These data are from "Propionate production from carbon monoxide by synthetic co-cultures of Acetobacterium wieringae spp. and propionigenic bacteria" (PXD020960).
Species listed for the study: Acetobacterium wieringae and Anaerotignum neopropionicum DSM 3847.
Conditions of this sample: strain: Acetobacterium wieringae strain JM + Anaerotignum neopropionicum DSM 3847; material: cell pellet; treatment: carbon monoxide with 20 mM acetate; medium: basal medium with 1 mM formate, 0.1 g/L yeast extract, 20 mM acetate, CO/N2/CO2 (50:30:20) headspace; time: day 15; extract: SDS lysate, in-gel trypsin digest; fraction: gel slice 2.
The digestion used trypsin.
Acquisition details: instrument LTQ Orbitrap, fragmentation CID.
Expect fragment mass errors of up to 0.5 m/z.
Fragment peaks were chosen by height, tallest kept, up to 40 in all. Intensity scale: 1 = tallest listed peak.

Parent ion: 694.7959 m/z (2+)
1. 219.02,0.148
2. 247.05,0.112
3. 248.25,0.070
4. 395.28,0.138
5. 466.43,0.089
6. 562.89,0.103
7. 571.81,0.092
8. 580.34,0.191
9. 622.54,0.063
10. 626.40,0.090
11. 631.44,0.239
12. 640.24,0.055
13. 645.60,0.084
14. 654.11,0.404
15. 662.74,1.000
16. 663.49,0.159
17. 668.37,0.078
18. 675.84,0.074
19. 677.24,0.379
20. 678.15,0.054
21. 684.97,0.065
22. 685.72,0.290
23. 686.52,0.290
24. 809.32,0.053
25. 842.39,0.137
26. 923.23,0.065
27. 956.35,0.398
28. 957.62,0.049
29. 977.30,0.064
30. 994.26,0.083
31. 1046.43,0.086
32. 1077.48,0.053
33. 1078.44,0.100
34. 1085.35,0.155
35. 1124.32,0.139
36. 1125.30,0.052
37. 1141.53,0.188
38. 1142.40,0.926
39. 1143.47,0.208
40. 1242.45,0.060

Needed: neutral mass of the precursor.
Neutral mass: 1387.577 Da; formula: (m/z − 1.00728) × 2.

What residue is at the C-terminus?
It is lysine (K).

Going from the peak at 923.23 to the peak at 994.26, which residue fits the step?
That is a gap of 71.03, so it matches alanine (A) (residue mass 71.04).

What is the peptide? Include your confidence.
M[Oxidation]VGENM[Oxidation]DNAFTK
Match probability: 0.99

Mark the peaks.
m/z 395.28: y3
m/z 466.43: y4
m/z 580.34: y5
m/z 842.39: y7
m/z 956.35: y8
m/z 1085.35: y9
m/z 1142.40: y10
m/z 571.81: y10²⁺
m/z 247.05: b2
m/z 809.32: b7
m/z 923.23: b8
m/z 994.26: b9
m/z 1141.53: b10
m/z 1242.45: b11
m/z 562.89: y10-H2O²⁺
m/z 677.24: b6-NH3
m/z 977.30: b9-NH3
m/z 219.02: a2
m/z 1124.32: b10-NH3 or y10-H2O
m/z 685.72: p-H2O²⁺
m/z 678.15: b6-NH3 iso1
m/z 1143.47: y10 iso1

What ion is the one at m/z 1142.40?
The signal at m/z 1142.40 is annotated y10: the last 10 residues (GENMDNAFTK), charge 1+.

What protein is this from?
Phosphoglucomutase (LNN31_01180, A0ABY6HFD0, Acetobacterium wieringae), residues 201 to 212 (other genes whose proteins hold it: 2).

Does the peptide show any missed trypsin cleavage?
No site was missed.

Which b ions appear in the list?
b2, b7, b8, b9, b10 and b11.